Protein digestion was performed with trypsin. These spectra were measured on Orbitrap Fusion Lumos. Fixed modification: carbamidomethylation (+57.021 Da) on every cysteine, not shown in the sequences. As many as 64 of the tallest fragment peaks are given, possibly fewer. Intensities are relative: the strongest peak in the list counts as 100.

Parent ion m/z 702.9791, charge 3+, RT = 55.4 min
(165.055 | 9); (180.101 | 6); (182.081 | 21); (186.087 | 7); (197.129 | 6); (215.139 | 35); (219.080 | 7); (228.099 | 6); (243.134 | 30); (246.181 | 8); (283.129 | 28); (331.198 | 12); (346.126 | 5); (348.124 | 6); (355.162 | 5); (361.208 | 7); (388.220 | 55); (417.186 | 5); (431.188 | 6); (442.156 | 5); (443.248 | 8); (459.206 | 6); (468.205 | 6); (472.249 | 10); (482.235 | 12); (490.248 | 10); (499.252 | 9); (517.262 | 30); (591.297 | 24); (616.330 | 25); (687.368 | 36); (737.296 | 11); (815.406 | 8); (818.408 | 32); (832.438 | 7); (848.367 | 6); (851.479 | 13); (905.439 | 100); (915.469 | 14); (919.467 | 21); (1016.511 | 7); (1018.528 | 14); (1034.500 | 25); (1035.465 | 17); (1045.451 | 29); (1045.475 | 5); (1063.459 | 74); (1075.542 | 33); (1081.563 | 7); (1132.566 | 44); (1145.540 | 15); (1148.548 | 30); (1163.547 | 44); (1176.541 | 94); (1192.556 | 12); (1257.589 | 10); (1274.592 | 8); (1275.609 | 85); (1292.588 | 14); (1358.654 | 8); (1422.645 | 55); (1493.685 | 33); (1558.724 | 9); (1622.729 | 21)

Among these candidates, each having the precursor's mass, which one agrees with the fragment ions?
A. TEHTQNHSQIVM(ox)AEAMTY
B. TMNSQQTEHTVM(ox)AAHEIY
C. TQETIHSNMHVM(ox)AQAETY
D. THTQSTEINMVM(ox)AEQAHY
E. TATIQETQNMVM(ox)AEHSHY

Pick A, TEHTQNHSQIVM(ox)AEAMTY.

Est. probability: 95%
Fragment matches: 182.081 [y1]; 283.129 [y2]; 848.367 [b7]; 468.205 [b8 2+]; 1063.459 [b9]; 1176.541 [b10]; 1275.609 [b11]; 1422.645 [b12]; 1493.685 [b13]; 1622.729 [b14]; 1045.451 [b9-H2O]; 1257.589 [b11-H2O]; 1358.654 [b12-CH4SO]; 1558.724 [b14-CH4SO]; 1035.465 [a9]; 1148.548 [a10]; 348.124 [int. M(ox)AE]